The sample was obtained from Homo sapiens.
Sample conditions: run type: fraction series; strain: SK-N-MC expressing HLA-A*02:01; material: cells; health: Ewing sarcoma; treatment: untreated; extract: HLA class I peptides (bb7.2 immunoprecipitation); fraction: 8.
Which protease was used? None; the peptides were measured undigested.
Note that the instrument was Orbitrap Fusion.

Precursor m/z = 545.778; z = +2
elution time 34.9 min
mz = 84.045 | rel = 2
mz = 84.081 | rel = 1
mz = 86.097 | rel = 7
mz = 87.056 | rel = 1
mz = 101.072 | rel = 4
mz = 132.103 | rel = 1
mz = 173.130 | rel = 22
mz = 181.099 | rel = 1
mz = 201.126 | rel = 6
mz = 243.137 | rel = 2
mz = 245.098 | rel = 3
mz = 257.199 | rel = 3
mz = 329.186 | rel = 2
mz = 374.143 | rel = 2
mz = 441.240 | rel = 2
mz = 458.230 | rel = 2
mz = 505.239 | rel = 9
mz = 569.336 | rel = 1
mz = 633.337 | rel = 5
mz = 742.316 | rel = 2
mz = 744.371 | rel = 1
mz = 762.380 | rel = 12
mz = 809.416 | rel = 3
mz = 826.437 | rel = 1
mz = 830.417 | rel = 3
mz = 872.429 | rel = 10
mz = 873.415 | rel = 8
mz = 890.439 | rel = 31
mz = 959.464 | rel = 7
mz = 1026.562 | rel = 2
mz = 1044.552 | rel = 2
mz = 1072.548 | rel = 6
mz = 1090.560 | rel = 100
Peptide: SLQEKPM[+15.9949]EI, 99%
Modified residues: oxidation on M7 | Chemical formula: C46H79N11O17S | Calculated monoisotopic mass: 1089.5376 Da | Explained intensity: 92% | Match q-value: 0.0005 | Source protein: Serine/threonine-protein kinase ULK1 (ULK1, O75385) | Position in protein: 719-727 | Residues the ladder does not order: S1-L2, P6-M7
Identified fragments:
mz = 84.045 | rel = 2 | assignment = E-H2O immonium
mz = 84.081 | rel = 1 | assignment = K-NH3 immonium
mz = 86.097 | rel = 7 | assignment = L/I immonium
mz = 87.056 | rel = 1 | assignment = ?
mz = 101.072 | rel = 4 | assignment = Q immonium
mz = 132.103 | rel = 1 | assignment = y1
mz = 173.130 | rel = 22 | assignment = a2
mz = 181.099 | rel = 1 | assignment = ?
mz = 201.126 | rel = 6 | assignment = b2
mz = 243.137 | rel = 2 | assignment = y2-H2O
mz = 245.098 | rel = 3 | assignment = int. PM[+15.9949]
mz = 257.199 | rel = 3 | assignment = ?
mz = 329.186 | rel = 2 | assignment = b3
mz = 374.143 | rel = 2 | assignment = int. PM[+15.9949]E
mz = 441.240 | rel = 2 | assignment = y4-CH4SO
mz = 458.230 | rel = 2 | assignment = b4
mz = 505.239 | rel = 9 | assignment = y4
mz = 569.336 | rel = 1 | assignment = y5-CH4SO
mz = 633.337 | rel = 5 | assignment = y5
mz = 742.316 | rel = 2 | assignment = ?
mz = 744.371 | rel = 1 | assignment = y6-H2O
mz = 762.380 | rel = 12 | assignment = y6
mz = 809.416 | rel = 3 | assignment = ?
mz = 826.437 | rel = 1 | assignment = y7-CH4SO
mz = 830.417 | rel = 3 | assignment = b7
mz = 872.429 | rel = 10 | assignment = y7-H2O
mz = 873.415 | rel = 8 | assignment = y7-NH3
mz = 890.439 | rel = 31 | assignment = y7
mz = 959.464 | rel = 7 | assignment = b8
mz = 1026.562 | rel = 2 | assignment = ?
mz = 1044.552 | rel = 2 | assignment = ?
mz = 1072.548 | rel = 6 | assignment = ?
mz = 1090.560 | rel = 100 | assignment = p